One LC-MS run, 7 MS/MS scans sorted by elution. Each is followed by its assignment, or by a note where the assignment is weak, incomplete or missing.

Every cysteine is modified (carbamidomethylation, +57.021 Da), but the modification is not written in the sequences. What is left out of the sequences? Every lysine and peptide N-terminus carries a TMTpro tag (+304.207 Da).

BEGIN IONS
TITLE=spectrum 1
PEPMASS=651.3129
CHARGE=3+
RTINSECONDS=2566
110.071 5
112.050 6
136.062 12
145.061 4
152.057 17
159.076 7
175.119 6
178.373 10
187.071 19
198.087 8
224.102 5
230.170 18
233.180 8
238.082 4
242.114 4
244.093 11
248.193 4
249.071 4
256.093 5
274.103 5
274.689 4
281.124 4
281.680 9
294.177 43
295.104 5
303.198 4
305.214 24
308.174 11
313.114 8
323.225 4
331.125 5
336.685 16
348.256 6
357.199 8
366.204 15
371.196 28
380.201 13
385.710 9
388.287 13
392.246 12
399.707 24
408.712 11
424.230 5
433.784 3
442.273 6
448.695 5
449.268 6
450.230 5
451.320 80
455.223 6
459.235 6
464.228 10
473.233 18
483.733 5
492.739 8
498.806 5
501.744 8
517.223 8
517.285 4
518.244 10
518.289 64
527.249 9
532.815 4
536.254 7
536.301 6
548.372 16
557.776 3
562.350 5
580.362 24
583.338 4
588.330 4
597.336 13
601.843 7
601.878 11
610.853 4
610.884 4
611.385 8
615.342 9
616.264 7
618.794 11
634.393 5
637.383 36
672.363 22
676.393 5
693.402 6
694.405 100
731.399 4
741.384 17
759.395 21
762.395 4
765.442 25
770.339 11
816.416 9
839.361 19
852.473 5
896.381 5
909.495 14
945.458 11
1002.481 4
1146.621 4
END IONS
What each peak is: 451.320 is y1 | 580.362 is y2 | 637.383 is y3 | 694.405 is y4 | 765.442 is y5 | 852.473 is y6 | 909.495 is y7 | 392.246 is b1 | 449.268 is b2 | 616.264 is b3 | 770.339 is b5 | 562.350 is y2-H2O | 281.680 is y2-H2O 2+ | 676.393 is y4-H2O | 518.289 is b3-H3PO4 | 615.342 is b4-H3PO4 | 672.363 is b5-H3PO4 | 759.395 is b6-H3PO4 | 839.361 is b6-H2O | 816.416 is b7-H3PO4 | 896.381 is b7-H2O | 945.458 is b8-H3PO4 | 1002.481 is b9-H3PO4 | 145.061 is internal GS | 159.076 is internal SA | 187.071 is internal GE | 224.102 is internal PGS-H2O | 242.114 is internal PGS | 244.093 is internal GEG | 256.093 is internal SGE-H2O | 274.103 is internal SGE | 331.125 is internal GSGE | 305.214 is whole tag
Peptide call: SGS(+79.97)PGSGEGSAGGEK
Posterior probability: 99%
Other candidates: n/a
Error: -0.6 ppm

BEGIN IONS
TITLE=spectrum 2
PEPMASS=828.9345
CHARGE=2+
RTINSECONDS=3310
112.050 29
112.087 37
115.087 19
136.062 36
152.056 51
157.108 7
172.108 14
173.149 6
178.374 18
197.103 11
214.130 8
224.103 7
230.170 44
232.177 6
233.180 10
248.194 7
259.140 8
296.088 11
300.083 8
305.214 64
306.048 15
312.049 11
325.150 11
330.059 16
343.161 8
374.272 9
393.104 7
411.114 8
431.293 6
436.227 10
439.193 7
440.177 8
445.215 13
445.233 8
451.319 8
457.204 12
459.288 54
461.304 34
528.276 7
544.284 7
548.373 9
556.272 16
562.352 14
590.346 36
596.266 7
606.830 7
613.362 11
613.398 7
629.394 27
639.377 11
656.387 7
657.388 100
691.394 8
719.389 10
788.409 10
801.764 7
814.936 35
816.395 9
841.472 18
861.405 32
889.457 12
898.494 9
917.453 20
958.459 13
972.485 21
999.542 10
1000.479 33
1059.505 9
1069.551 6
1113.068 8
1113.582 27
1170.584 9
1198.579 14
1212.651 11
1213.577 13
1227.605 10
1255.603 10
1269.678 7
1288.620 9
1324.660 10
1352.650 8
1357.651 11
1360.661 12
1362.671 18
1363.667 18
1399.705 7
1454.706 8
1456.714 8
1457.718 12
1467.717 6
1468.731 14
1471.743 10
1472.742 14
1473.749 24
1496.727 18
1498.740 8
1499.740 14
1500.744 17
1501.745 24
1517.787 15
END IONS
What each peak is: no assignments
Peptide call: unknown

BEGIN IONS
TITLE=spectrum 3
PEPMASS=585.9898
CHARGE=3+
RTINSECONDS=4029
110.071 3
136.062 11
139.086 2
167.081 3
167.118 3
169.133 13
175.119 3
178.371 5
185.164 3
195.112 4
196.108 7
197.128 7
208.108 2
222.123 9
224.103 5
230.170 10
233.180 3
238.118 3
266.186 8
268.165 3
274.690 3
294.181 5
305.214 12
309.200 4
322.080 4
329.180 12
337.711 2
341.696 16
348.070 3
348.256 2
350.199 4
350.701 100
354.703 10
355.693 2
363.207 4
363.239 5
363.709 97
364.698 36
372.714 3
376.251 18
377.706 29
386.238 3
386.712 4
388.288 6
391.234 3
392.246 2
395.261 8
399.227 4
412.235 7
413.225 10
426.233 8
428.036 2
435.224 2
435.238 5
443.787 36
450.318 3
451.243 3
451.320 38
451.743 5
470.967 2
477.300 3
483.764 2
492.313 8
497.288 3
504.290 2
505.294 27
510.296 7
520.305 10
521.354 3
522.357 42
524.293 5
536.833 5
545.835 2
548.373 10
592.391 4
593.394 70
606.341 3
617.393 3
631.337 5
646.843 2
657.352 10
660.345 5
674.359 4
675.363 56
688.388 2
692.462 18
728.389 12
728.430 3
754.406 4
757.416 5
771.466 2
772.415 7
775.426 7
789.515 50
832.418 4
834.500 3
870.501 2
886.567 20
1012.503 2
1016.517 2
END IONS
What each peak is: 451.320 is y1 | 522.357 is y2 | 593.394 is y3 | 692.462 is y4 | 789.515 is y5 | 395.261 is y5 2+ | 886.567 is y6 | 443.787 is y6 2+ | 492.313 is y7 2+ | 376.251 is b1 | 505.294 is b2 | 606.341 is b3 | 675.363 is b4-H3PO4 | 772.415 is b5-H3PO4 | 348.256 is a1 | 477.300 is a2 | 268.165 is internal PVA | 294.181 is internal PPV | 391.234 is internal PPPV | 305.214 is whole tag
Peptide call: AETS(+79.97)PPPVAAK
Posterior probability: 98%
Other candidates: n/a
Error: +0.6 ppm

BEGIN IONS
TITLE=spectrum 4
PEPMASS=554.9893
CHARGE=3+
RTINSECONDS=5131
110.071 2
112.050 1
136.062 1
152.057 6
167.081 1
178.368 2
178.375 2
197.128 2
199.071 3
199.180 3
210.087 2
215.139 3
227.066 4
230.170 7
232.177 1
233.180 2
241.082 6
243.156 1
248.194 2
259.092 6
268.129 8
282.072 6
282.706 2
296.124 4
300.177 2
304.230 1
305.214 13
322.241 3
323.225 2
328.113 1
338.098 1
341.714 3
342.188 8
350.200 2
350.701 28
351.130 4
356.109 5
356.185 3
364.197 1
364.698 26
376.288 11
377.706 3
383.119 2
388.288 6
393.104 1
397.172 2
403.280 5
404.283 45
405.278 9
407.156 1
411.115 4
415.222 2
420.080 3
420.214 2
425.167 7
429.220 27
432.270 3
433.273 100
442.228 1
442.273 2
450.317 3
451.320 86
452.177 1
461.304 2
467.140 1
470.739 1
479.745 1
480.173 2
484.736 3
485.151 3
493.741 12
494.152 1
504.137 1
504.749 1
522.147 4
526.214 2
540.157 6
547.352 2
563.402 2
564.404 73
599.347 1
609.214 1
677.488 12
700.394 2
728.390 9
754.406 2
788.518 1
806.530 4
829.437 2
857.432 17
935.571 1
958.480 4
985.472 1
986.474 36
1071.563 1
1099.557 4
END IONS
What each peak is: 451.320 is y1 | 564.404 is y2 | 282.706 is y2 2+ | 677.488 is y3 | 806.530 is y4 | 935.571 is y5 | 433.273 is b1 | 599.347 is b3 | 728.390 is b4 | 857.432 is b5 | 986.474 is b6 | 1099.557 is b7 | 788.518 is y4-H2O | 405.278 is a1 | 700.394 is a4 | 829.437 is a5 | 958.480 is a6 | 1071.563 is a7 | 167.081 is internal PS(-18.01) | 199.071 is internal S(-18.01)E | 241.082 is internal EE-H2O | 259.092 is internal EE | 296.124 is internal PS(-18.01)E | 328.113 is internal S(-18.01)EE | 425.167 is internal PS(-18.01)EE | 305.214 is whole tag
Peptide call: QPS(-18.01)EEEIIK
Posterior probability: 85%
Other candidates: n/a
Error: -1.5 ppm

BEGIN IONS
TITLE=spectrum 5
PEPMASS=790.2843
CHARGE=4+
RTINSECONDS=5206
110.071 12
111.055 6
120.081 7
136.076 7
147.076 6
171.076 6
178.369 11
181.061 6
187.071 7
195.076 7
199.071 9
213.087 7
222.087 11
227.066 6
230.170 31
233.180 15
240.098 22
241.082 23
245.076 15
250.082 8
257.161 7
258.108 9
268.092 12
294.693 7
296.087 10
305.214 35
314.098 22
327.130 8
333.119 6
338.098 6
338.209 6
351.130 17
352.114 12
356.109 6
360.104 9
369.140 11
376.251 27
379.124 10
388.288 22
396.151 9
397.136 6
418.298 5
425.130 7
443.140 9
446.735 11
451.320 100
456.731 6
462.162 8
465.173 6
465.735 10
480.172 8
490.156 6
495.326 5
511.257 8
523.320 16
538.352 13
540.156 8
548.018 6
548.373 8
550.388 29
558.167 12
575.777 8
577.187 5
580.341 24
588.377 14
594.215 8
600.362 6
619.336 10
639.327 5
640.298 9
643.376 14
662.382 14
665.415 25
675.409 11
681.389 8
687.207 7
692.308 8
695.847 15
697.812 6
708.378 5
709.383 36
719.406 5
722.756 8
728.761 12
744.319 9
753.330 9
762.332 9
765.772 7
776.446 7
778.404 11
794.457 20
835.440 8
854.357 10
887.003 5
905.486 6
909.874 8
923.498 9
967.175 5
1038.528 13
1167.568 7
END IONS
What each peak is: 451.320 is y1 | 588.377 is y2 | 294.693 is y2 2+ | 675.409 is y3 | 338.209 is y3 2+ | 835.440 is y4 | 446.735 is y5 2+ | 511.257 is y6 2+ | 575.777 is y7 2+ | 640.298 is y8 2+ | 697.812 is y9 2+ | 762.332 is y10 2+ | 376.251 is b1 | 523.320 is b2 | 580.341 is b3 | 709.383 is b4 | 753.330 is y10-H2O 2+ | 854.357 is y12-H3PO4 2+ | 778.404 is b5-H3PO4 | 495.326 is a2 | 681.389 is a4 | 360.104 is internal DED | 110.071 is immonium H | 120.081 is immonium F | 305.214 is whole tag
Peptide call: AFGES(+79.97)S(+79.97)T(+79.97)ES(+79.97)DEDEEEGCSHK
Posterior probability: 95%
Other candidates: n/a
Error: -0.1 ppm

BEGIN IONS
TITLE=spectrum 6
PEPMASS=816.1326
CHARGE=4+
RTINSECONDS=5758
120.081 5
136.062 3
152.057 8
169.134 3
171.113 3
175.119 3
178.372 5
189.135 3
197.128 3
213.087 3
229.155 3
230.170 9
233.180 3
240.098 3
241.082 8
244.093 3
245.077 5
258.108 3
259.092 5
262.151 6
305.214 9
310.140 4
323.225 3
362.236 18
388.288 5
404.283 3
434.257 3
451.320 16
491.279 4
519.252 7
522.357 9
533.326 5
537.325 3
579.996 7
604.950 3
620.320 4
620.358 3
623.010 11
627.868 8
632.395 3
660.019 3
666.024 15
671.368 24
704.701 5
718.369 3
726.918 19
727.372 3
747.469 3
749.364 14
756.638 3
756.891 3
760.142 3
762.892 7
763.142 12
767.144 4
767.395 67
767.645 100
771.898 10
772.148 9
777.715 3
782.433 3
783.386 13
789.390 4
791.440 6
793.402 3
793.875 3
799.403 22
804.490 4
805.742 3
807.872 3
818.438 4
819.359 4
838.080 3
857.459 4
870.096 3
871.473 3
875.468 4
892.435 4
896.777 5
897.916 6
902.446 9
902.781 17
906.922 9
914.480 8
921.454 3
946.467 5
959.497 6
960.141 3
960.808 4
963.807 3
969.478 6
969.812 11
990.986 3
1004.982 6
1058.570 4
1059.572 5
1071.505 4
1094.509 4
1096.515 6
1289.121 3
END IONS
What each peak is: 451.320 is y1 | 522.357 is y2 | 747.469 is y4 | 804.490 is y5 | 362.236 is b1 | 491.279 is b2 | 620.320 is b3 | 749.364 is b4 | 959.497 is b6 | 1058.570 is b7 | 305.214 is whole tag | 1059.572 is b7 isotope
Peptide call: GEEEPLVGSEDEAVET(+79.97)PTSDGPQAK selected as M+2
Posterior probability: 50%
Other candidates: GEEEPLVGS(+79.97)EDEAVETPTSDGPQAK selected as M+2, 15%; GEEEPLVGSEDEAVETPTS(+79.97)DGPQAK selected as M+2, 15%; GEEEPLVGSEDEAVETPT(+79.97)SDGPQAK selected as M+2, 5%
The fragments leave the site open.

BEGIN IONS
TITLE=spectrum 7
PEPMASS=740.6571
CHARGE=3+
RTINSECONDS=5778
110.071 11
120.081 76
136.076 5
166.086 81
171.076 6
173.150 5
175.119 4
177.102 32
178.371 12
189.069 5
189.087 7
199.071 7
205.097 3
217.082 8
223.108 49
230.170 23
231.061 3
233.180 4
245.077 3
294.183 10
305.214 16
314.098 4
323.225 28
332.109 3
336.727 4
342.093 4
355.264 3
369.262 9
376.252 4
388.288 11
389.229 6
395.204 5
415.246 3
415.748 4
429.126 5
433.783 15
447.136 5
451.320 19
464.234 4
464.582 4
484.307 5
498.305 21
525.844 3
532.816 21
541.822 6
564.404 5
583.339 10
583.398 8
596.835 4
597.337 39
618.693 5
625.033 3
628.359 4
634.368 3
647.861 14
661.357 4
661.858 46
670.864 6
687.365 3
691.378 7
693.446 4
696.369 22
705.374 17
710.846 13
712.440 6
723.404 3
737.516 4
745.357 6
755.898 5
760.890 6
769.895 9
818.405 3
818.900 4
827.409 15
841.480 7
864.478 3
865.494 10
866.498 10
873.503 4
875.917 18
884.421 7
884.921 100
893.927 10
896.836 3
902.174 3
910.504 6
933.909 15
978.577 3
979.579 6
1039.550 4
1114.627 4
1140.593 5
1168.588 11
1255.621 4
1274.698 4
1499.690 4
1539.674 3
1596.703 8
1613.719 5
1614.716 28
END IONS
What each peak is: 166.086 is y1 | 223.108 is y2 | 737.516 is b1 | 369.262 is b1 2+ | 433.783 is b2 2+ | 498.305 is b3 2+ | 710.846 is b6 2+ | 933.909 is b10 2+ | 205.097 is y2-H2O | 978.577 is b3-NH3 | 532.816 is b4-H3PO4 2+ | 597.337 is b5-H3PO4 2+ | 661.858 is b6-H3PO4 2+ | 705.374 is b7-H3PO4 2+ | 745.357 is b7-H2O 2+ | 769.895 is b8-H3PO4 2+ | 827.409 is b9-H3PO4 2+ | 884.921 is b10-H3PO4 2+ | 189.069 is internal MG | 189.087 is internal ES-CO | 199.071 is internal ES-H2O | 217.082 is internal ES | 231.061 is internal DD | 245.077 is internal ED | 314.098 is internal SED-H2O | 332.109 is internal SED | 447.136 is internal SEDD | 120.081 is immonium F | 305.214 is whole tag
Peptide call: KEES(+79.97)EESEDDMGF
Posterior probability: 99%
Other candidates: n/a
Error: +0.9 ppm

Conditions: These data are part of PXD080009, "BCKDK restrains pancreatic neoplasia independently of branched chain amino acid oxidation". The material is from Mus musculus. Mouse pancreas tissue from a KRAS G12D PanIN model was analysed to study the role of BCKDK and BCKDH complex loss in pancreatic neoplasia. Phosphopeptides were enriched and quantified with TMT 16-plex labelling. Pancreas ground under liquid nitrogen, lysed with SDC, S-trap tryptic digestion, TMTpro 16-plex labelling, Fe-NTA phosphopeptide enrichment, nanoLC Orbitrap Fusion Lumos with FAIMS, DDA hrMS2. Conditions of this sample: material: pancreas tissue; extract: phosphopeptide enrichment (Fe-NTA). Digestion was done with trypsin. These are HCD spectra acquired on Orbitrap Fusion Lumos.